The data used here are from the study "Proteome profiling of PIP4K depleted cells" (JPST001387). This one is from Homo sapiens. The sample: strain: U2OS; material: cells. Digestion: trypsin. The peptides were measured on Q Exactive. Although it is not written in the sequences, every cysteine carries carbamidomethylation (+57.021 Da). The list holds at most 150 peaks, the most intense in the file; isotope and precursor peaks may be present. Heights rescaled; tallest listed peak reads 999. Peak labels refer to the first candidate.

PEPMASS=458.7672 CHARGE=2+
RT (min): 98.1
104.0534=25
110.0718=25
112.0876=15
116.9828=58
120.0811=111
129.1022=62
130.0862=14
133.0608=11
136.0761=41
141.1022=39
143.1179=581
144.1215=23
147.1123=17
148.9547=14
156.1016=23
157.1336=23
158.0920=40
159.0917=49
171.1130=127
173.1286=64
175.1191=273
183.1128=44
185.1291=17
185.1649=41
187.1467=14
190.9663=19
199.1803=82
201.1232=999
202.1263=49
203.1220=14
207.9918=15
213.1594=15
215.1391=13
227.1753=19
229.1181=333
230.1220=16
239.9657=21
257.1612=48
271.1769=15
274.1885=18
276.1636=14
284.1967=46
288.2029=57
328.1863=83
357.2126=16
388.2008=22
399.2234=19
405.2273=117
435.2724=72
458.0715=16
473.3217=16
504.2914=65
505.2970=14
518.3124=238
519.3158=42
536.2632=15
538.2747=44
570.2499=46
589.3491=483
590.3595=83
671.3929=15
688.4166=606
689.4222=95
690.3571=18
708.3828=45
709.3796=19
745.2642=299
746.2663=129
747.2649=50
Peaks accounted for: y1 +R 175.1191, y2 +V 274.1885, y3 +M 405.2273, y4 +L 518.3124, y5 +A 589.3491, y6 +V 688.4166, b2 +DI 229.1181, b3 +V 328.1863, b4 +A 399.2234, y1-NH3 158.0920, y2-NH3 257.1612, y3-NH3 388.2008, y6-NH3 671.3929, a2 201.1232, int. VA-CO 143.1179, int. AL-CO 157.1336, int. VA 171.1130, int. AL 185.1291, int. IV-CO 185.1649, int. IV 213.1594, int. IVA 284.1967, imm. M 104.0534, imm. R-NH3 112.0876, int. VA-CO+i 144.1215, a2+i 202.1263, b2+i 230.1220, y4+i 519.3158, y6+i 689.4222
Peptide call: DIVALMVR
Confidence: firm
Modifications: none
Precursor mass error: -1.4 ppm
Backbone bonds with an ion: 6 of 7
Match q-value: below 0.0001
Protein: DNA topoisomerase 2-alpha (TOP2A, P11388)
Residues: 234-241
Order not shown by the fragments: D1-I2